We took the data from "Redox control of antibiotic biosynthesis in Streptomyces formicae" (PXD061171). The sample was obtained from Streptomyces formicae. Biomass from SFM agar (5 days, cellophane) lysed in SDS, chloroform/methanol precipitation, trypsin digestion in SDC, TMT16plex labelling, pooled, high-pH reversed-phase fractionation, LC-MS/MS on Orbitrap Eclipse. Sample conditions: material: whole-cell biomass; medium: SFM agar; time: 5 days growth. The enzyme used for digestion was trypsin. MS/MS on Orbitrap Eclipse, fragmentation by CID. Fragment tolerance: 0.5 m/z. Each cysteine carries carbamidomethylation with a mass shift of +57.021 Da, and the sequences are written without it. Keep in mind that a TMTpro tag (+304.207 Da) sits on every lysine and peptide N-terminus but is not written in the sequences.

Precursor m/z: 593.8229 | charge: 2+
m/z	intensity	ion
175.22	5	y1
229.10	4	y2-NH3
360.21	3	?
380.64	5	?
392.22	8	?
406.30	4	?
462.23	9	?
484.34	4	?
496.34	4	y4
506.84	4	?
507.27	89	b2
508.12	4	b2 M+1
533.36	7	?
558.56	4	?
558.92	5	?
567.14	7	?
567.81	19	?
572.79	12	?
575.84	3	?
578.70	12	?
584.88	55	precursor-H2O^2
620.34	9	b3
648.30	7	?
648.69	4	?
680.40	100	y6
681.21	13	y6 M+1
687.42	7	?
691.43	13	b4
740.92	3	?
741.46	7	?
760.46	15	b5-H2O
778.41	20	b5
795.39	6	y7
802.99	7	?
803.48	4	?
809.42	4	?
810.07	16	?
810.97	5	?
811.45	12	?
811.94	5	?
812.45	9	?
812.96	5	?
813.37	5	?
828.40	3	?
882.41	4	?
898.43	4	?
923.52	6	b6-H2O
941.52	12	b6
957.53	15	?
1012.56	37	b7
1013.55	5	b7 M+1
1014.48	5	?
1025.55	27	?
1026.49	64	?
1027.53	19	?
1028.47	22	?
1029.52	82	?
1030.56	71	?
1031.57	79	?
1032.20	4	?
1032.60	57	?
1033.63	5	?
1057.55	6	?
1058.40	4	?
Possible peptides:
1. SDLASYAR 0.99
Modifications: only the fixed ones
Monoisotopic mass: 1185.6314 Da
Precursor error: -0.2 ppm
Explained intensity: 37%
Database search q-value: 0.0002
Organism: Streptomyces formicae
Observed mass: 1185.631 Da
Residues the ladder does not order: none